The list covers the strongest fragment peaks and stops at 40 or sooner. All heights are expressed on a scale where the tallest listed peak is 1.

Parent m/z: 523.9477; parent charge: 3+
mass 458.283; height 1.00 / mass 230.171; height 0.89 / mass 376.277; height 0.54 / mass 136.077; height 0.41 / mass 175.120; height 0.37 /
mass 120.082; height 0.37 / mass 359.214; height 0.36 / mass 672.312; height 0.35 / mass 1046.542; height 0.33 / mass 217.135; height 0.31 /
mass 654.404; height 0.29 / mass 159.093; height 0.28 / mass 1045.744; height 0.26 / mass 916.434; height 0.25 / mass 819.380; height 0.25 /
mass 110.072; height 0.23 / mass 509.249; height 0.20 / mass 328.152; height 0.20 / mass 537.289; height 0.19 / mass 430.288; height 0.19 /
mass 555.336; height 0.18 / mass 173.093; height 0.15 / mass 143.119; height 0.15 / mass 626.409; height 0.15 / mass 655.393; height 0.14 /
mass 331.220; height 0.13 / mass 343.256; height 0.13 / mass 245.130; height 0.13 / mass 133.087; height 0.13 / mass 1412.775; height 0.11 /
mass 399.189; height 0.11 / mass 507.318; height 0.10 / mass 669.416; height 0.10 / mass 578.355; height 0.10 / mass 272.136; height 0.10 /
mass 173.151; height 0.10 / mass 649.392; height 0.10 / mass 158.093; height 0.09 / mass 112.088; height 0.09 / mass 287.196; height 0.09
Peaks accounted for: b2 at 458.283 | tag ion at 230.171 | imm(Y) at 136.077 | y1 at 175.120 | imm(F) at 120.082 | b1 at 359.214 | y5 at 672.312 | internal PF-28 at 217.135 | b4 at 654.404 | y7 at 916.434 | y6 at 819.380 | y4 at 509.249 | a2 at 430.288 | b3 at 555.336 | a4 at 626.409 | a1 at 331.220 | internal PF at 245.130 | y2-17 at 272.136 | y1-17 at 158.093 | imm(R-17) at 112.088
Peptide: (+229.16)-EVPVPFYGYNR
Estimated probability: 0.99
Formula: C72[13C]4H109N16[15N]O19 | Error: +1.4 ppm | Intensity explained: 63% | Backbone bonds with an ion: 8 of 10 | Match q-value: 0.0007 | Source protein: Alpha/beta hydrolase (H16_A2213, Q0K9L1) | Protein's organism: Cupriavidus necator | Residues whose order the peaks leave open: G8-N10

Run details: organism=Cupriavidus necator H16. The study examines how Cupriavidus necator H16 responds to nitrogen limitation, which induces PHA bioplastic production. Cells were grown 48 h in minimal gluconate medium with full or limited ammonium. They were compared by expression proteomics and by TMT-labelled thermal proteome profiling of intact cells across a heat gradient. Sample details: strain: H16; material: cells. The enzyme used for digestion was trypsin. Mass spectrometer: Q Exactive. Where isotope peaks gave a fragment's charge, it was converted to its singly charged m/z.